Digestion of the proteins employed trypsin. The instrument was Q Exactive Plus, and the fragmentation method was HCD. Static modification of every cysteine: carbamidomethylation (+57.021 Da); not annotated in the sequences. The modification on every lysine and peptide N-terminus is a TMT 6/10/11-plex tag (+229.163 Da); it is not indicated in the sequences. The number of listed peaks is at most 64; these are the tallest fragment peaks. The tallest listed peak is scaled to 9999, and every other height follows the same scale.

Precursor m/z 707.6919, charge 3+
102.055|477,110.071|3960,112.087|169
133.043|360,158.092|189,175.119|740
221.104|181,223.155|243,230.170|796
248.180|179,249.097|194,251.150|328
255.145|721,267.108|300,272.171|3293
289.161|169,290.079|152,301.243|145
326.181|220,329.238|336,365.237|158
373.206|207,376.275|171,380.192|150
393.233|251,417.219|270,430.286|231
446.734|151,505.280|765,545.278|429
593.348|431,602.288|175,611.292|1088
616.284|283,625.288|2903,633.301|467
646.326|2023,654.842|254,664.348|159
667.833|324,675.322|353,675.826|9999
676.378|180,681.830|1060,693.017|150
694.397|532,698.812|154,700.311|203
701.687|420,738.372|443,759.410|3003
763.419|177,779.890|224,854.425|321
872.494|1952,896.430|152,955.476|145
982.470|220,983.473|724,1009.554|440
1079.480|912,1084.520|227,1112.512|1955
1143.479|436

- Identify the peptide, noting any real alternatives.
  VTYTCEEHLITQQNR, 0.99

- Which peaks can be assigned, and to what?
  102.055 -> imm E, 110.071 -> imm H, 112.087 -> imm R-NH3, 133.043 -> imm C(cam), 158.092 -> y1-NH3, 175.119 -> y1, 223.155 -> int. HL-CO, 230.170 -> whole tag, 249.097 -> int. EH-H2O, 251.150 -> int. HL, 267.108 -> int. EH, 289.161 -> y2, 290.079 -> int. CE, 301.243 -> a1, 329.238 -> b1, 380.192 -> int. EHL, 417.219 -> y3, 430.286 -> b2, 505.280 -> y8++, 545.278 -> y4, 593.348 -> b3, 616.284 -> b8-H2O++, 625.288 -> b8++, 646.326 -> y5, 681.830 -> b9++, 694.397 -> b4, 701.687 -> prec-H2O+++, 738.372 -> b10++, 759.410 -> y6, 779.890 -> b11-H2O++, 854.425 -> b5, 872.494 -> y7, 955.476 -> a6, 983.473 -> b6, 1009.554 -> y8, 1084.520 -> a7, 1112.512 -> b7

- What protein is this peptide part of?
  Aryl sulfotransferase (E8L03_13135, A0ABX6NJB9), residues 5 to 19 (not unique: other genes encoding it, 1).